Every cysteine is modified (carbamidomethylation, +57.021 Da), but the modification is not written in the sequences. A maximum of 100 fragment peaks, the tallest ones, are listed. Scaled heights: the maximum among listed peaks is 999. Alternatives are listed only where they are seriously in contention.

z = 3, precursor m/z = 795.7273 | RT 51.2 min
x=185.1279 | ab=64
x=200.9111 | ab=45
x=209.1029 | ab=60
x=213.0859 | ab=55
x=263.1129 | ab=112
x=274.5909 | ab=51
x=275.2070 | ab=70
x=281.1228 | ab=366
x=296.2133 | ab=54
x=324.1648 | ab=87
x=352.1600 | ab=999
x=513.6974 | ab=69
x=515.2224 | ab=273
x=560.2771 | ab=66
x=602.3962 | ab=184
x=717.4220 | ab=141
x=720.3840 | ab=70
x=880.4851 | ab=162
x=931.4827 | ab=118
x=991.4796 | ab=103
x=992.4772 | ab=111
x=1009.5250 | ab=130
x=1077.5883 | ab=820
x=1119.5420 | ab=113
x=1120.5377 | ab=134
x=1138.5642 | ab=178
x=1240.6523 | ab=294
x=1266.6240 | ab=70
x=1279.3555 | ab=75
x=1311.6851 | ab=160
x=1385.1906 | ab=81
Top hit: LAEERYTQQQEEYDSVLRK
P(correct): 0.90
Close rivals: none
Modified residues: none
Elemental formula: C102H161N29O37
Theoretical neutral mass: 2384.1608 Da
Precursor error: -0.3 ppm
Explained intensity: 27%
Source protein: Desmoplakin b (LOC115591463, A0A671W225)
Species: Sparus aurata
Neutral mass: 2384.160 Da
Order not fixed by the main ion series: L1-A2, E3-Q8, S15-K19
Explained peaks:
* 185.1279 = b2
* 560.2771 = b9 2+
* 602.3962 = y5
* 717.4220 = y6
* 880.4851 = y7
* 991.4796 = b8
* 992.4772 = b8 13C
* 1009.5250 = y8
* 1119.5420 = b9
* 1120.5377 = b9 13C
* 1138.5642 = y9
* 1266.6240 = y10

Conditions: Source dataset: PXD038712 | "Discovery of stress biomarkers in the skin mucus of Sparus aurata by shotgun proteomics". Organism(s): Sparus aurata. Sample conditions: material: skin mucus; treatment: hypoxia. Peptides were generated by digestion with trypsin. Data were collected on Q Exactive.